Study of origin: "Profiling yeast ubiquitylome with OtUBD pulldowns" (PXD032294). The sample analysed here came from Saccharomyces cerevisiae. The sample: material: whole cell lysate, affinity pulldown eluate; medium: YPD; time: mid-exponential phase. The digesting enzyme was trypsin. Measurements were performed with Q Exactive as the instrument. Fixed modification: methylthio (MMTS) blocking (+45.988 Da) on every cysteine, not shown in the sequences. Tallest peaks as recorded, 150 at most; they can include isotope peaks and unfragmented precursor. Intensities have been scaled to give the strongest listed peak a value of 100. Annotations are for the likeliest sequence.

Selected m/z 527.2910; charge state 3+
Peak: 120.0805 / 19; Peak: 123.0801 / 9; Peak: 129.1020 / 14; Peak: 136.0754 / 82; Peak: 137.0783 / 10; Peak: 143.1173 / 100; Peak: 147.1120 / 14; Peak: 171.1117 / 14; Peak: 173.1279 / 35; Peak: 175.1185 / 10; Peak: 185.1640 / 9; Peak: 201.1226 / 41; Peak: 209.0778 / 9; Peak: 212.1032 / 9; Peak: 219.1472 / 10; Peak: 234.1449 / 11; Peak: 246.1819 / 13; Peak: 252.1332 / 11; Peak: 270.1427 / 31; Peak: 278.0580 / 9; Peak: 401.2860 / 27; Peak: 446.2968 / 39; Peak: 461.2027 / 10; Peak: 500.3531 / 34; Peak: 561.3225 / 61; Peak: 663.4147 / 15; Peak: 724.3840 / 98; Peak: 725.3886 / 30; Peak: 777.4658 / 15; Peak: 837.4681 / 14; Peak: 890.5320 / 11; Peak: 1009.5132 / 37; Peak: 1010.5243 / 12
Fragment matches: 129.1020: y1-H2O | 136.0754: imm Y | 137.0783: imm Y M+1 | 143.1173: a2 | 147.1120: y1 | 171.1117: b2 | 173.1279: internal-IS-CO | 201.1226: internal-IS | 246.1819: y2 | 446.2968: y4 | 561.3225: y5 | 724.3840: y6 | 725.3886: y6 M+1 | 837.4681: y7 | 1009.5132: y9 | 1010.5243: y9 M+1
Rank 1: GIISSLGDLYDSLVK (99%)
Modified residues: none; Formula: C71H118N16O24; Calculated mass: 1578.8505 Da; Precursor mass error: +0.4 ppm; Bond coverage: 8 of 14; Source protein: Protein AFG1 (AFG1, P32317); Residues whose order the peaks leave open: G1-I2, I3-L6, G7-D8, S12-L13